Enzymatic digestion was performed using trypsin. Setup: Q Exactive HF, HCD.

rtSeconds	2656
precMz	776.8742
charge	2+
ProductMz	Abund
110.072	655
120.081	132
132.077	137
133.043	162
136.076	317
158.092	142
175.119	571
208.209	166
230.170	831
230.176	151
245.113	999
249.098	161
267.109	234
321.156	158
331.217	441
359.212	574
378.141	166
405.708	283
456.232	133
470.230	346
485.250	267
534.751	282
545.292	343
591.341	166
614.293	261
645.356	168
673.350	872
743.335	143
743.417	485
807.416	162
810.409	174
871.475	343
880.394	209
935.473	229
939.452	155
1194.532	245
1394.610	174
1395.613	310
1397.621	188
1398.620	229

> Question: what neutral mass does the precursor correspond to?
Subtract 1.00728 from the m/z and multiply the result by 2: 1551.734 Da.

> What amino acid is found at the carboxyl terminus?
Residue: arginine (R).

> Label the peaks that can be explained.
* 673.350 = b3
* 230.170 = cleaved tag
* 110.072 = imm. H
* 359.212 = b1
* 175.119 = y1
* 331.217 = a1
* 470.230 = b5^2+
* 545.292 = b2
* 136.076 = imm. Y
* 405.708 = b4^2+
* 534.751 = b6^2+
* 485.250 = y3
* 614.293 = y4
* 1194.532 = y8
* 267.109 = int. HE
* 880.394 = y6
* 810.409 = b4
* 645.356 = a3
* 249.098 = int. HE-H2O
* 321.156 = y2-NH3
* 939.452 = b5
* 743.335 = y5
* 158.092 = y1-NH3
* 120.081 = imm. F

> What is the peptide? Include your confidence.
(+229.16)-EWQHEEFYR (confident, 99%)

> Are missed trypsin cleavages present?
No.

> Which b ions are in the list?
b1, b2, b3, b4, b5 and b6.